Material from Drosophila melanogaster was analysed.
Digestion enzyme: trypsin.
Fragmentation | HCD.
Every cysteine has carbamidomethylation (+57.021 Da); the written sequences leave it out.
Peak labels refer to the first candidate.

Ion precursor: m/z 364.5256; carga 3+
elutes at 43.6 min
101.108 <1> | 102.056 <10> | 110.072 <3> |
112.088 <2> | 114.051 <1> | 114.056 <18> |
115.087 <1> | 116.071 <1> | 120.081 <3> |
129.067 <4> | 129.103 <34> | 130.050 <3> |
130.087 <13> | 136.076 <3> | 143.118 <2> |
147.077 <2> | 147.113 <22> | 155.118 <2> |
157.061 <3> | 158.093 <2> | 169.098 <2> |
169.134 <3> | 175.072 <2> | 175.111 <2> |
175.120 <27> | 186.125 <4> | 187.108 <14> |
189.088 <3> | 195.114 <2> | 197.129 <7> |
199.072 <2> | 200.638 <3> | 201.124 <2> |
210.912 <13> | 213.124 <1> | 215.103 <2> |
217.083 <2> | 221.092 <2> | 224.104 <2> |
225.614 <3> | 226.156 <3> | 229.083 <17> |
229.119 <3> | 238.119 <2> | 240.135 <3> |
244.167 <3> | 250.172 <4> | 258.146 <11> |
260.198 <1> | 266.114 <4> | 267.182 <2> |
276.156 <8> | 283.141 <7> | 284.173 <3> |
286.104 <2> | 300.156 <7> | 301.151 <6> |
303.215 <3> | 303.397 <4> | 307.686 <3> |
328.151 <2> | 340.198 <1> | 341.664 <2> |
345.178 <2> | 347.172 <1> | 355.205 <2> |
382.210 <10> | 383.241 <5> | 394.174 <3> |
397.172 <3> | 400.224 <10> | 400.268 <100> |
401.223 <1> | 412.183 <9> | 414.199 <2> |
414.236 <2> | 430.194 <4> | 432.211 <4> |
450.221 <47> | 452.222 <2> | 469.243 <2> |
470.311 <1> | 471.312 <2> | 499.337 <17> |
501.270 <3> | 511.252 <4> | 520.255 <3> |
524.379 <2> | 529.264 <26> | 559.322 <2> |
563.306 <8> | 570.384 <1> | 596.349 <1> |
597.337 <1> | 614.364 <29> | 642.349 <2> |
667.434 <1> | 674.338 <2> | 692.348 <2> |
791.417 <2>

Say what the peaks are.
* 450.221 = y4
* 129.103 = y1-H2O
* 529.264 = b5
* 147.113 = y1
* 130.087 = y1-NH3
* 258.146 = y2-H2O
* 400.224 = b4
* 102.056 = imm(E)
* 382.210 = b4-H2O
* 276.156 = y2
* 563.306 = y5
* 283.141 = b3-H2O
* 301.151 = b3
* 432.211 = y4-H2O
* 511.252 = b5-H2O
* 225.614 = y4(2+)
* 501.270 = a5
* 674.338 = y6-H2O
* 642.349 = b6
* 692.348 = y6
* 791.417 = y7
* 345.178 = y3-H2O
* 414.236 = int GKVE
* 101.108 = imm(K)

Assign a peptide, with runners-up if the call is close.
DGKVEISSEK (0.99)

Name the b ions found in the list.
b3, b4, b5 and b6.

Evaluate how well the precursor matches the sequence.
m/z (calc) = 364.5241; error = +4.0 ppm.